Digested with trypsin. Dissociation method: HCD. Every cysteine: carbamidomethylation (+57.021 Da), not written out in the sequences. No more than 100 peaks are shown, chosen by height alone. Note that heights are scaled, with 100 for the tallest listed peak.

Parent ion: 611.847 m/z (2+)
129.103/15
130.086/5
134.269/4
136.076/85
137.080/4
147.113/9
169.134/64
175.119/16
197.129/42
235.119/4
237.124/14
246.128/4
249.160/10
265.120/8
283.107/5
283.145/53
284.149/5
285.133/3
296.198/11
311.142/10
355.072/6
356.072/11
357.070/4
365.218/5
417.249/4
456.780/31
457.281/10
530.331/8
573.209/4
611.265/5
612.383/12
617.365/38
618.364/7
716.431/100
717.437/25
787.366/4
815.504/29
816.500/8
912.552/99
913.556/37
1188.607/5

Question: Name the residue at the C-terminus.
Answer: R = arginine.

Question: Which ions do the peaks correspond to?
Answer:
* 175.12 = y(1) +R
* 417.25 = y(3) +LE
* 530.33 = y(4) +L
* 617.37 = y(5) +S
* 716.43 = y(6) +V
* 815.50 = y(7) +V
* 912.55 = y(8) +P
* 456.78 = y(8) 2+
* 311.14 = b(2) +YF
* 283.15 = a(2)
* 169.13 = int(PV-CO)
* 197.13 = int(PV)
* 296.20 = int(PVV)
* 136.08 = Imm-Y
* 137.08 = Imm-Y M+1
* 284.15 = a(2) M+1
* 457.28 = y(8) 2+ M+1
* 618.36 = y(5) M+1
* 717.44 = y(6) M+1
* 816.50 = y(7) M+1
* 913.56 = y(8) M+1

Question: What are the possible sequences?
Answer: YFPVVSLLER
How sure: secure

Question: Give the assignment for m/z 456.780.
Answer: mz=456.780; ion=y(8) 2+; description=the last 8 residues (PVVSLLER), charge 2+

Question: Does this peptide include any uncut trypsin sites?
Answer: Zero.